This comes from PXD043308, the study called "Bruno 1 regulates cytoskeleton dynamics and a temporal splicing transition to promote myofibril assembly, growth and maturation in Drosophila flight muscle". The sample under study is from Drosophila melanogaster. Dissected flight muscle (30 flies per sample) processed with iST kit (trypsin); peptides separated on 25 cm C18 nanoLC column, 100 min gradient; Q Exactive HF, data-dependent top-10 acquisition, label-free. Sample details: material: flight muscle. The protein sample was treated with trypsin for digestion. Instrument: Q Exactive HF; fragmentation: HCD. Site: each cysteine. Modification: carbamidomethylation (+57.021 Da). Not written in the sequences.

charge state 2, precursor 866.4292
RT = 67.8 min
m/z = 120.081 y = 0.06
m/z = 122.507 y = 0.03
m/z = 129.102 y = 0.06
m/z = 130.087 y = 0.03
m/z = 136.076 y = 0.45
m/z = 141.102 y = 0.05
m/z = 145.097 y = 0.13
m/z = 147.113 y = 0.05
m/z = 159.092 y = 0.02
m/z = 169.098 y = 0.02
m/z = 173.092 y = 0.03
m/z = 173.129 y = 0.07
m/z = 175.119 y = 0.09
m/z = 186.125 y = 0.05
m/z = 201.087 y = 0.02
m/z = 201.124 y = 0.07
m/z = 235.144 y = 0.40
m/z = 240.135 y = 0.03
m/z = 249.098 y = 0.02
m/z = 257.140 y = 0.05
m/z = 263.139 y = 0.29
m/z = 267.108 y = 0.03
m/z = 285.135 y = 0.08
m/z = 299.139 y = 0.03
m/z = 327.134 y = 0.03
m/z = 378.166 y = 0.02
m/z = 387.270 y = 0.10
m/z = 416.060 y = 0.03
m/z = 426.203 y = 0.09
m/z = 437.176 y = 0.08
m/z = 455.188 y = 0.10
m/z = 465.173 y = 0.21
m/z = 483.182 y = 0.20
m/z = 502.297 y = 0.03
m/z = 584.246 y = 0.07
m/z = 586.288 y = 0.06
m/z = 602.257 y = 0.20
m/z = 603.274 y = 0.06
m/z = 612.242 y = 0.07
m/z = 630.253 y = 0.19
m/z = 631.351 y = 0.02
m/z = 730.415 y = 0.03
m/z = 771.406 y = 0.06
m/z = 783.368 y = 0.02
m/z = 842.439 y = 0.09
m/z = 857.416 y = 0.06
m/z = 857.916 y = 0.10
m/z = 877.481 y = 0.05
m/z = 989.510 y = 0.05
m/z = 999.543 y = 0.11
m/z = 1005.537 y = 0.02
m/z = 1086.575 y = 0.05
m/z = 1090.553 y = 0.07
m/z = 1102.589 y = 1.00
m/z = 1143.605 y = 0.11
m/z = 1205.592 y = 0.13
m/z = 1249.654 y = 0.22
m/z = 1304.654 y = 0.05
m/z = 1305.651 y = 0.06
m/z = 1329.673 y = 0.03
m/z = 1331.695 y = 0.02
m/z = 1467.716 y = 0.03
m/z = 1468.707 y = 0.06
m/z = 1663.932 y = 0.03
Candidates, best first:
* ESEHFPQFVEDLVR 0.90
Formula: C78H114N20O25 | Calculated mass: 1730.8264 Da | Matched intensity: 45% | Bonds covered: 9 of 13 | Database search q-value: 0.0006 | Protein: Eukaryotic translation initiation factor 3 subunit J (eIF3j, Q7K550) | Precursor neutral mass: 1730.844 Da | Residues the ladder does not order: E1-H4, L12-V13
Peak labels: imm. F 120.081, y1 175.119, y3 387.270, a4 455.188, b4-H2O 465.173, b4 483.182, y4 502.297, a5 602.257, b5-H2O 612.242, b5 630.253, y5 631.351, y6 730.415, prec-H2O++ 857.416, prec-NH3++ 857.916, y7 877.481, y8 1005.537, y9 1102.589, y10 1249.654